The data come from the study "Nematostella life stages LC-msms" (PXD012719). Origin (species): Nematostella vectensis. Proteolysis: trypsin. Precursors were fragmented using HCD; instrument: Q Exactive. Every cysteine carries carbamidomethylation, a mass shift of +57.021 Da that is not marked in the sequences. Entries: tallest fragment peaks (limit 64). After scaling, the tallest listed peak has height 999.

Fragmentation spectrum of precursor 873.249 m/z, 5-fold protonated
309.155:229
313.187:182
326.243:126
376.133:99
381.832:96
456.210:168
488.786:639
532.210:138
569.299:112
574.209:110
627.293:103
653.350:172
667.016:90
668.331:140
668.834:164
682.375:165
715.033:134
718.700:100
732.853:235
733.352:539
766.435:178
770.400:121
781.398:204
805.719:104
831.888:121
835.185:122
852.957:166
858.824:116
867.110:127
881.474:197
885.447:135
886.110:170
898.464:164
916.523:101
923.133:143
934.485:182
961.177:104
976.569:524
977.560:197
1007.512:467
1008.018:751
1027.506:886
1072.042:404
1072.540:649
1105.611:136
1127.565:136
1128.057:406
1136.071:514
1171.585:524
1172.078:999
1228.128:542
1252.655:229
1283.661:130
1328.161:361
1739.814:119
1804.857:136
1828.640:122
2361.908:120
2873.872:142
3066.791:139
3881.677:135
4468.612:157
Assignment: VILQGSGDQEPQTELIAQLAQEFYNSHLFEPLLNNLHR (0.90)
Modified residues: none; Formula: C195H301N53O61; Calculated monoisotopic mass: 4361.2080 Da; Matched intensity: 61%; Bonds covered: 15 of 37; Organism: Nematostella vectensis; Measured neutral mass: 4361.209 Da
Labelled peaks:
309.155:229 "unknown"
313.187:182 "internal IAQ"
326.243:126 "b(3)"
376.133:99 "unknown"
381.832:96 "unknown"
456.210:168 "internal EPQT"
488.786:639 "y(8)^2"
532.210:138 "unknown"
569.299:112 "unknown"
574.209:110 "unknown"
627.293:103 "unknown"
653.350:172 "y(5)"
667.016:90 "unknown"
668.331:140 "unknown"
668.834:164 "unknown"
682.375:165 "internal PQTELI"
715.033:134 "y(17)^3"
718.700:100 "unknown"
732.853:235 "unknown"
733.352:539 "unknown"
766.435:178 "y(6)"
770.400:121 "b(8)"
781.398:204 "y(19)^3"
805.719:104 "unknown"
831.888:121 "unknown"
835.185:122 "unknown"
852.957:166 "unknown"
858.824:116 "unknown"
867.110:127 "unknown"
881.474:197 "unknown"
885.447:135 "y(22)^3"
886.110:170 "unknown"
898.464:164 "b(9)"
916.523:101 "unknown"
923.133:143 "y(23)^3"
934.485:182 "unknown"
961.177:104 "unknown"
976.569:524 "y(8)"
977.560:197 "unknown"
1007.512:467 "y(16)^2"
1008.018:751 "y(16)^2 M+1"
1027.506:886 "b(10)"
1072.042:404 "y(17)^2"
1072.540:649 "y(17)^2 M+1"
1105.611:136 "y(9)"
1127.565:136 "y(18)-17^2"
1128.057:406 "unknown"
1136.071:514 "y(18)^2"
1171.585:524 "y(19)^2"
1172.078:999 "y(19)^2 M+1"
1228.128:542 "y(20)^2"
1252.655:229 "unknown"
1283.661:130 "y(21)-17^2"
1328.161:361 "unknown"
1739.814:119 "unknown"
1804.857:136 "unknown"
1828.640:122 "unknown"
2361.908:120 "unknown"
2873.872:142 "unknown"
3066.791:139 "unknown"
3881.677:135 "unknown"
4468.612:157 "unknown"